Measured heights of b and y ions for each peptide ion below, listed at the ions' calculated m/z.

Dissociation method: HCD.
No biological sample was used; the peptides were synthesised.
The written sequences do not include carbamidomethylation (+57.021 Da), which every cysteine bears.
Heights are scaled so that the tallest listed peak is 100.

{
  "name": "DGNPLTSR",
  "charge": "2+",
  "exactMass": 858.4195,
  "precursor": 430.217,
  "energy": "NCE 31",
  "peakList": [[173.056, 11, "b2"], [175.119, 4, "y1"], [262.151, 5, "y2"], [287.099, 9, "b3"], [287.171, 38, "y5(2+)"], [344.193, 2, "y6(2+)"], [363.199, 21, "y3"], [476.283, 16, "y4"], [573.336, 100, "y5"], [687.378, 3, "y6"]]
}

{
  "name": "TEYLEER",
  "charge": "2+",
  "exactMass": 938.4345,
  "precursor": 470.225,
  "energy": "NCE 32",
  "peakList": [[175.119, 10, "y1"], [231.098, 30, "b2"], [304.162, 18, "y2"], [394.161, 3, "b3"], [433.204, 19, "y3"], [546.288, 31, "y4"], [709.352, 100, "y5"], [838.394, 11, "y6"]]
}

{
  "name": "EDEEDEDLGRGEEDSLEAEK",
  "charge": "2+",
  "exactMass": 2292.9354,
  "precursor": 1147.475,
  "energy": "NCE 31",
  "peakList": [[147.113, 53, "y1"], [245.077, 26, "b2"], [276.155, 47, "y2"], [347.193, 100, "y3"], [374.119, 18, "b3"], [476.235, 41, "y4"], [503.162, 6, "b4"], [589.319, 9, "y5"], [618.189, 15, "b5"], [676.351, 59, "y6"], [716.849, 41, "y13(2+)"], [747.232, 6, "b6"], [774.363, 12, "y14(2+)"], [791.378, 15, "y7"], [809.803, 3, "b14(2+)"], [838.884, 38, "y15(2+)"], [853.319, 12, "b15(2+)"], [862.258, 18, "b7"], [896.398, 12, "y16(2+)"], [909.861, 3, "b16(2+)"], [920.421, 12, "y8"], [960.919, 9, "y17(2+)"], [974.382, 9, "b17(2+)"], [975.343, 3, "b8"], [1025.440, 38, "y18(2+)"], [1074.422, 6, "b19(2+)"], [1082.954, 6, "y19(2+)"], [1106.485, 15, "y10"], [1188.465, 12, "b10"], [1245.487, 6, "b11"], [1319.607, 12, "y12"], [1374.529, 15, "b12"], [1432.691, 18, "y13"], [1503.572, 9, "b13"], [1547.718, 6, "y14"], [1618.599, 26, "b14"], [1676.761, 6, "y15"], [1705.631, 12, "b15"], [1791.788, 9, "y16"], [1818.715, 12, "b16"], [1920.830, 3, "y17"], [1947.757, 18, "b17"]]
}

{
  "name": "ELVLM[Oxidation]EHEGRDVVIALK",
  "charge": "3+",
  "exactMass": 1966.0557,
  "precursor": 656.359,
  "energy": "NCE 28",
  "peakList": [[147.113, 40, "y1"], [243.134, 66, "b2"], [260.197, 21, "y2"], [331.234, 15, "y3"], [342.202, 17, "b3"], [444.318, 4, "y4"], [455.286, 2, "b4"], [485.806, 17, "y9(2+)"], [550.327, 11, "y10(2+)"], [618.857, 21, "y11(2+)"], [642.455, 4, "y6"], [663.311, 4, "b11(2+)"], [683.378, 43, "y12(2+)"], [712.846, 9, "b12(2+)"], [756.896, 57, "y13(2+)"], [762.380, 13, "b13(2+)"], [813.438, 100, "y14(2+)"], [818.922, 9, "b14(2+)"], [854.440, 15, "b15(2+)"], [862.972, 68, "y15(2+)"], [868.423, 4, "b7"], [919.514, 2, "y16(2+)"]]
}

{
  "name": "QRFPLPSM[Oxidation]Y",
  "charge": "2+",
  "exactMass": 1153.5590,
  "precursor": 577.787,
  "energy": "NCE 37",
  "peakList": [[182.081, 8, "y1"], [265.148, 4, "b4(2+)"], [285.167, 16, "b2"], [321.690, 3, "b5(2+)"], [329.117, 20, "y2"], [370.216, 2, "b6(2+)"], [413.732, 2, "b7(2+)"], [416.149, 9, "y3"], [432.235, 22, "b3"], [513.201, 19, "y4"], [529.288, 5, "b4"], [642.372, 100, "b5"], [739.425, 2, "b6"], [826.457, 14, "b7"], [973.492, 2, "b8"]]
}

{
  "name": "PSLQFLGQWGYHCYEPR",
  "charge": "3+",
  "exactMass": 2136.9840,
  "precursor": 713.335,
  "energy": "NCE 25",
  "peakList": [[185.092, 24, "b2"], [272.172, 53, "y2"], [298.176, 12, "b3"], [426.235, 24, "b4"], [431.187, 6, "y6(2+)"], [541.230, 6, "y8(2+)"], [573.303, 12, "b5"], [634.269, 18, "y9(2+)"], [686.387, 12, "b6"], [724.308, 12, "y5"], [726.809, 82, "y11(2+)"], [783.351, 59, "y12(2+)"], [856.886, 100, "y13(2+)"], [861.367, 18, "y6"], [920.915, 59, "y14(2+)"], [933.917, 29, "b15(2+)"], [977.457, 59, "y15(2+)"], [1020.973, 53, "y16(2+)"], [1081.452, 12, "y8"], [1267.531, 6, "y9"]]
}

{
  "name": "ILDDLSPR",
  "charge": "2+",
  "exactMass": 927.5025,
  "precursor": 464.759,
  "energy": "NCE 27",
  "peakList": [[227.175, 19, "b2"], [272.172, 3, "y2"], [342.202, 3, "b3"], [359.204, 8, "y3"], [408.217, 2, "y7(2+)"], [457.229, 3, "b4"], [472.288, 16, "y4"], [587.315, 15, "y5"], [702.342, 100, "y6"], [815.426, 29, "y7"]]
}

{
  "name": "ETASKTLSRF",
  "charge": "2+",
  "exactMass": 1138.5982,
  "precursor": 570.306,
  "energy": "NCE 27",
  "peakList": [[166.086, 17, "y1"], [231.098, 17, "b2"], [302.135, 8, "b3"], [376.227, 7, "y6(2+)"], [389.167, 11, "b4"], [409.219, 17, "y3"], [419.743, 20, "y7(2+)"], [455.261, 60, "y8(2+)"], [487.767, 44, "b9(2+)"], [505.785, 56, "y9(2+)"], [517.262, 7, "b5"], [522.303, 29, "y4"], [618.309, 7, "b6"], [623.351, 100, "y5"], [731.393, 4, "b7"], [751.446, 34, "y6"], [838.478, 48, "y7"], [909.515, 42, "y8"], [1010.563, 3, "y9"]]
}

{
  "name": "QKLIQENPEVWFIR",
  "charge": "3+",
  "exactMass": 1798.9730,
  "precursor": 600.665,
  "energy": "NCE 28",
  "peakList": [[175.119, 11, "y1"], [257.161, 2, "b2"], [288.203, 8, "y2"], [311.179, 5, "y4(2+)"], [360.713, 4, "y5(2+)"], [370.245, 7, "b3"], [370.719, 2, "b6(2+)"], [427.740, 7, "b7(2+)"], [435.271, 34, "y3"], [473.761, 100, "y7(2+)"], [476.267, 4, "b8(2+)"], [483.329, 8, "b4"], [530.782, 3, "y8(2+)"], [540.788, 8, "b9(2+)"], [590.322, 2, "b10(2+)"], [611.388, 5, "b5"], [621.351, 88, "y4"], [720.419, 72, "y5"], [740.430, 9, "b6"], [836.464, 10, "y13(2+)"], [849.462, 19, "y6"], [854.473, 18, "b7"], [946.515, 60, "y7"], [1060.557, 4, "y8"], [1080.568, 4, "b9"], [1179.637, 2, "b10"], [1189.600, 2, "y9"]]
}

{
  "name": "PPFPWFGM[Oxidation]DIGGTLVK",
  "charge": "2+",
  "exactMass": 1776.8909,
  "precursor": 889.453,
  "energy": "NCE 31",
  "peakList": [[147.113, 81, "y1"], [195.113, 23, "b2"], [246.181, 69, "y2"], [342.181, 100, "b3"], [359.265, 19, "y3"], [439.234, 4, "b4"], [460.313, 4, "y4"], [517.334, 8, "y5"], [574.356, 27, "y6"], [625.313, 15, "b5"], [687.440, 27, "y7"], [718.866, 35, "y13(2+)"], [772.382, 31, "b6"], [792.400, 12, "y14(2+)"], [840.926, 8, "y15(2+)"], [976.439, 8, "b8"], [1006.524, 19, "y10"], [1091.466, 38, "b9"], [1153.592, 8, "y11"], [1204.550, 12, "b10"], [1339.672, 8, "y12"], [1419.640, 19, "b13"], [1436.724, 19, "y13"]]
}

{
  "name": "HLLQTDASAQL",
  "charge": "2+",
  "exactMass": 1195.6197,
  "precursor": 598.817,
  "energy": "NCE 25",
  "peakList": [[132.102, 18, "y1"], [251.150, 5, "b2"], [260.160, 48, "y2"], [331.198, 8, "y3"], [354.687, 10, "b6(2+)"], [390.206, 21, "b7(2+)"], [418.230, 4, "y4"], [433.722, 24, "b8(2+)"], [469.241, 20, "b9(2+)"], [492.293, 19, "b4"], [533.270, 21, "b10(2+)"], [593.341, 11, "b5"], [708.367, 27, "b6"], [779.405, 63, "b7"], [866.437, 76, "b8"], [937.474, 100, "b9"], [1065.532, 37, "b10"]]
}

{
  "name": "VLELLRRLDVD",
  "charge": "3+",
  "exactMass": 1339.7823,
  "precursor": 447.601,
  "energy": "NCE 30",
  "peakList": [[134.045, 3, "y1"], [213.160, 4, "b2"], [233.113, 2, "y2"], [443.759, 2, "y7(2+)"], [500.301, 9, "y8(2+)"], [554.846, 7, "b9(2+)"], [564.822, 81, "y9(2+)"], [621.364, 100, "y10(2+)"]]
}

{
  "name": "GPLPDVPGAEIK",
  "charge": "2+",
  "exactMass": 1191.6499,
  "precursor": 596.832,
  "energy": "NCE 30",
  "peakList": [[147.113, 2, "y1"], [155.081, 64, "b2"], [260.197, 4, "y2"], [268.166, 16, "b3"], [463.253, 47, "y9(2+)"], [517.298, 2, "y5"], [519.795, 2, "y10(2+)"], [579.314, 2, "b6"], [614.351, 45, "y6"], [713.419, 16, "y7"], [828.446, 9, "y8"], [925.499, 100, "y9"], [1038.583, 7, "y10"]]
}